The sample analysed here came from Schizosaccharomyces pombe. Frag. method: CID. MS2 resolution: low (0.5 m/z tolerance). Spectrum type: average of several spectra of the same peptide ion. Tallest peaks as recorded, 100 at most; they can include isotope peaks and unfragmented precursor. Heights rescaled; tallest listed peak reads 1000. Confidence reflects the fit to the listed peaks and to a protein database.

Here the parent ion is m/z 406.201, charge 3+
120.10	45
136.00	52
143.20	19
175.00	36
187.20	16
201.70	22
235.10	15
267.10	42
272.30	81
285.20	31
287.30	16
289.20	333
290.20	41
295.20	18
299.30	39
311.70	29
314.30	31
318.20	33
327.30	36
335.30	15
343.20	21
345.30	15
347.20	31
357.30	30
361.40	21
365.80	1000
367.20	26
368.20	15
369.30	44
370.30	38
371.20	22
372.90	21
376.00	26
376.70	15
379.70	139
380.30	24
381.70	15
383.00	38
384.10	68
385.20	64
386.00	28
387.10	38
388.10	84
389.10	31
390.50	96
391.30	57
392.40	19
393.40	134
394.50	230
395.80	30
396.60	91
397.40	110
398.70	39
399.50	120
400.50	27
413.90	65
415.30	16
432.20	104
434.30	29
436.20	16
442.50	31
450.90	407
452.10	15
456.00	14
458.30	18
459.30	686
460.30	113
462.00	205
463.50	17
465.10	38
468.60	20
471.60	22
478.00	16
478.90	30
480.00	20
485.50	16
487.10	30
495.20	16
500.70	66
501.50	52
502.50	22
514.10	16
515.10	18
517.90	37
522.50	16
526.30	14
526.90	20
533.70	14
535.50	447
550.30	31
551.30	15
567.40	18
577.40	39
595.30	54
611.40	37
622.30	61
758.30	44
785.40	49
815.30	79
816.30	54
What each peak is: y2+ +NR = 289.20 | y4+ +GI = 459.30 | y5+ +Y = 622.30 | y5++ = 311.70 | y6+ +Y = 785.40 | y6++ = 393.40 | y7++ +H = 462.00 | y8++ +F = 535.50 | b3+ +FFH = 432.20 | b4+ +Y = 595.30 | b5+ +Y = 758.30 | b5++ = 379.70 | b6+ +G = 815.30 | a2+ = 267.10 | immonium Y = 136.00 | y4+ isotope = 460.30
Shortlist:
#1 FFHYYGINR (confidence 99%)
Theoretical neutral mass: 1215.5825 Da
Cleavages seen: 7 of 8
From protein: Putative glutamine-dependent NAD(+) synthetase (SPCC553.02, O74940)